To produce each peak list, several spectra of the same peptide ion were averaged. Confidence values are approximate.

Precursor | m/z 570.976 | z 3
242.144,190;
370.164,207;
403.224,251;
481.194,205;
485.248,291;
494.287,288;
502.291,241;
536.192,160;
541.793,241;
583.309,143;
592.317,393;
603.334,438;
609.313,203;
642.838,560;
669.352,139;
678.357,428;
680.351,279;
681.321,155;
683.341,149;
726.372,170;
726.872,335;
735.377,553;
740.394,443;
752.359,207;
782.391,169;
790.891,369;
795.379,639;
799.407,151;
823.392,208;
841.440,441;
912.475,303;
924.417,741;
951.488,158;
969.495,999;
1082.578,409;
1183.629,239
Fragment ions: 242.144 (b2); 403.224 (y4); 485.248 (y10++); 502.291 (y5); 541.793 (y11++); 583.309 (y12-H2O++); 592.317 (y12++); 603.334 (y6); 642.838 (y13++); 669.352 (y14-H2O++); 678.357 (y14++); 726.372 (y15-H2O++); 735.377 (y15++); 740.394 (y7); 782.391 (b8-NH3); 790.891 (y16-NH3++); 841.440 (y8); 912.475 (y9); 951.488 (y10-H2O); 969.495 (y10); 1082.578 (y11); 1183.629 (y12)
Possible peptides:
- LQNATTLGATHTVNAAK	99%
Modifications: none
Backbone bonds with an ion: 12 of 16
Order taken from the database: L1-Q2, N14-K17

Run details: Organism of origin: Zea mays. Dissociation method: CID.